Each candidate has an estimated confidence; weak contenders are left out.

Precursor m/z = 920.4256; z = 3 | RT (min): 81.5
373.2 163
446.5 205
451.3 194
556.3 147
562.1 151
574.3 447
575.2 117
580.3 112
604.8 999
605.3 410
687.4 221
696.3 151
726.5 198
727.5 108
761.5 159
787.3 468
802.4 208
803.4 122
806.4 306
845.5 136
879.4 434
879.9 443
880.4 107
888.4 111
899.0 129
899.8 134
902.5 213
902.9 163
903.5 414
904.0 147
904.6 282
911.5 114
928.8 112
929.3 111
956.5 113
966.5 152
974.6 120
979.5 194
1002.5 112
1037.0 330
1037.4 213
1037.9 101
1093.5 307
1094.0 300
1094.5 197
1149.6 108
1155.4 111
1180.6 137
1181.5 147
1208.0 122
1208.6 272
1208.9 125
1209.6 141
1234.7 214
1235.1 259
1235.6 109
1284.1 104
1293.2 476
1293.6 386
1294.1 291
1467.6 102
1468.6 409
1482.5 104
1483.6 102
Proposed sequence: [TMTpro]-DN[Deamidated]GDVC[Carbamidomethyl]QDC[Carbamidomethyl]IQM[Oxidation]VTDIQTAVR [0.90]
Calculated mass: 2758.2533 Da
Explained intensity: 39%
Ions assigned:
ion	m/z
b20^2	1293.2
y5	574.3
b12^2	879.4
y8	903.5
b8^2	605.3
b15^2	1037.0
b16^2	1093.5
b5	806.4
y6	687.4
b19-H2O^2	1234.7
y7	802.4
b14^2	979.5
b6	966.5
y5-H2O	556.3
a8	1181.5
y7 M+1	803.4
b18^2	1208.0
y5 M+1	575.2
b13^2	928.8
y9	1002.5
y10	1149.6
b10	1482.5
b20-H2O^2	1284.1
b10 M+1	1483.6

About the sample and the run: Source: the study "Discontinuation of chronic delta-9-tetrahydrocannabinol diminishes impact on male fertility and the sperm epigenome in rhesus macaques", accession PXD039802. The sample comes from Macaca mulatta. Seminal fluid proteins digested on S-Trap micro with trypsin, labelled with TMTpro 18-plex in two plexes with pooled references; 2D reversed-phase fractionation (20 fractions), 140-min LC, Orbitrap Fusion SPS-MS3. Recorded for this sample: run type: fraction series; material: seminal fluid; mixed conditions: pre-THC, moderate THC, heavy THC and post-discontinuation samples plus pooled reference. The digestion used trypsin. The instrument was Orbitrap Fusion. Fragment tolerance: 0.5 m/z.